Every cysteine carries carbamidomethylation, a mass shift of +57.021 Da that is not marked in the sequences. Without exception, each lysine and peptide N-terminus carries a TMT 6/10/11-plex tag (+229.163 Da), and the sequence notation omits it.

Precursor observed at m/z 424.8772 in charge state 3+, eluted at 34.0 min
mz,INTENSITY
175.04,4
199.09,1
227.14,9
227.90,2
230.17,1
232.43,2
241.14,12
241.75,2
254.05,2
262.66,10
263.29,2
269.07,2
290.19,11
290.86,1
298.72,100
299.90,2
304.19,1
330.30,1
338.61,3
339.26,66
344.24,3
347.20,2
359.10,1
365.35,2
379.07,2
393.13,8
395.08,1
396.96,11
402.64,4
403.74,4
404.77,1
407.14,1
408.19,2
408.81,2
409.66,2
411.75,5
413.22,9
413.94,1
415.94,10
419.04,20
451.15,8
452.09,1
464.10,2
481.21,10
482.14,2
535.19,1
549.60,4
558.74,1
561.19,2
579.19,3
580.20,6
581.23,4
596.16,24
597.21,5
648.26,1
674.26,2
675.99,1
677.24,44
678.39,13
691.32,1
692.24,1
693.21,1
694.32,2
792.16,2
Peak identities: 175.04 (y1) | 451.15 (y3) | 580.20 (y4) | 677.24 (y5) | 339.26 (y5^2) | 792.16 (y6) | 396.96 (y6^2) | 344.24 (b1) | 481.21 (b2) | 241.14 (b2^2) | 596.16 (b3) | 298.72 (b3^2) | 411.75 (b5^2) | 549.60 (b7^2) | 579.19 (b3-NH3) | 402.64 (b5-H2O^2) | 419.04 (precursor-H2O^3) | 452.09 (y3+i) | 482.14 (b2+i) | 597.21 (b3+i) | 678.39 (y5+i)
What it could be:
  NHDPEFER (0.99)
Modifications: only the fixed ones; Molecular formula: C52[13C]4H82N15[15N]O18; Error: +0.0 ppm; Matched intensity: 75%; Bond coverage: 6 of 7; Organism: Paratrimastix pyriformis; Stretches of unproven order: F6-E7

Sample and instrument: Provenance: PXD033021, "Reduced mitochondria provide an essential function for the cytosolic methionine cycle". Species sampled: Paratrimastix pyriformis. Recorded for this sample: material: cells; tmt channels: differential centrifugation subcellular fractions (LOPIT). Proteolytic enzyme: trypsin. The instrument was Orbitrap Fusion, and the fragmentation method was CID. Fragments were measured at unit resolution, so match them within 0.5 m/z.